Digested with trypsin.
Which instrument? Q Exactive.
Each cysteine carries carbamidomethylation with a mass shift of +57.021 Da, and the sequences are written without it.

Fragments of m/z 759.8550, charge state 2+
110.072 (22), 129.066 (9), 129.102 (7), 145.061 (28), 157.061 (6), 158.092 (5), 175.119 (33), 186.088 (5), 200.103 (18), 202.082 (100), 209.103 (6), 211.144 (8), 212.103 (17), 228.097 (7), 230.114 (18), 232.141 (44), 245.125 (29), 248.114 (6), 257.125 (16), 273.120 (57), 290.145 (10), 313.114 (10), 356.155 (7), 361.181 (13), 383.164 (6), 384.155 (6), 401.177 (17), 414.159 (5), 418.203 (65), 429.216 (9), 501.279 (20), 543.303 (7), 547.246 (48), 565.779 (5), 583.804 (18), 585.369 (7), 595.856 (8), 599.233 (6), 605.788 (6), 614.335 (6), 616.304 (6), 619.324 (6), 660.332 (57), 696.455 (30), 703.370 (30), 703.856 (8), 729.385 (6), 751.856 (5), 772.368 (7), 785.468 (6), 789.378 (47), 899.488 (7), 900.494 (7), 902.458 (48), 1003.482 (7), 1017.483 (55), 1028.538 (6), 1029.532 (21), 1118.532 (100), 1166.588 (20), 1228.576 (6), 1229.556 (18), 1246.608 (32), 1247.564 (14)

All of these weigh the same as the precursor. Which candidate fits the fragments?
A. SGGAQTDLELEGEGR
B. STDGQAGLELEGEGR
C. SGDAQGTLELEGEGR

Candidate A.

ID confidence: very strong, 99%
Assigned peaks:
m/z 175.119: y1 +R
m/z 232.141: y2 +G
m/z 361.181: y3 +E
m/z 418.203: y4 +G
m/z 547.246: y5 +E
m/z 660.332: y6 +L
m/z 789.378: y7 +E
m/z 902.458: y8 +L
m/z 1017.483: y9 +D
m/z 1118.532: y10 +T
m/z 145.061: b2 +SG
m/z 202.082: b3 +G
m/z 273.120: b4 +A
m/z 401.177: b5 +Q
m/z 158.092: y1-NH3
m/z 1228.576: y11-H2O
m/z 1229.556: y11-NH3
m/z 383.164: b5-H2O
m/z 384.155: b5-NH3
m/z 245.125: a4
m/z 129.066: int. GA
m/z 186.088: int. GGA
m/z 200.103: int. AQ
m/z 212.103: int. QT-H2O
m/z 230.114: int. QT
m/z 257.125: int. GAQ